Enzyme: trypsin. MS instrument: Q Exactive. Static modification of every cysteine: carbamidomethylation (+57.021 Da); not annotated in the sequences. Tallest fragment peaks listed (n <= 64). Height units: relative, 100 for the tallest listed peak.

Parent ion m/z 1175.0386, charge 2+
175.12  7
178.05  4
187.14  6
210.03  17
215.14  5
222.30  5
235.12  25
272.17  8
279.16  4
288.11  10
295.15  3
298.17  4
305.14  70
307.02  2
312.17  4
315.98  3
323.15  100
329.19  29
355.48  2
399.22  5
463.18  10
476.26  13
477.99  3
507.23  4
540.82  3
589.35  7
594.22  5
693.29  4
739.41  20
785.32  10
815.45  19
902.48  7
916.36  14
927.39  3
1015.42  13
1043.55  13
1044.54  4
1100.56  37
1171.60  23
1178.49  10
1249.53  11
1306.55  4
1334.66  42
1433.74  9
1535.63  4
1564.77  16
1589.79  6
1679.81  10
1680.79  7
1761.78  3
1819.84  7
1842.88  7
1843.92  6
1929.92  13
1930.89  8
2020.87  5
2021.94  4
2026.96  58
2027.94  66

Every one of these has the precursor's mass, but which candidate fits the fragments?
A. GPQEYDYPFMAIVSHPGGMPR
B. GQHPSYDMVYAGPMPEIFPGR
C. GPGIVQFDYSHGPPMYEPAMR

B. Match counts for b and y ions: 2 for A, 24 for B and 1 for C.

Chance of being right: 0.99
Fragment annotation:
175.12,y1
235.12,internal HP
295.15,a3
305.14,b3-H2O
312.17,y3-NH3
323.15,b3
329.19,y3
463.18,internal PSYD
476.26,y4
507.23,b5
589.35,y5
594.22,internal PSYDM
693.29,b13-H2O^2+
785.32,b7
815.45,y7
916.36,b8
1015.42,b9
1043.55,y9
1100.56,y10
1171.60,y11
1178.49,b10
1249.53,b11
1306.55,b12
1334.66,y12
1433.74,y13
1564.77,y14
1679.81,y15
1842.88,y16
1929.92,y17
2020.87,b18
2026.96,y18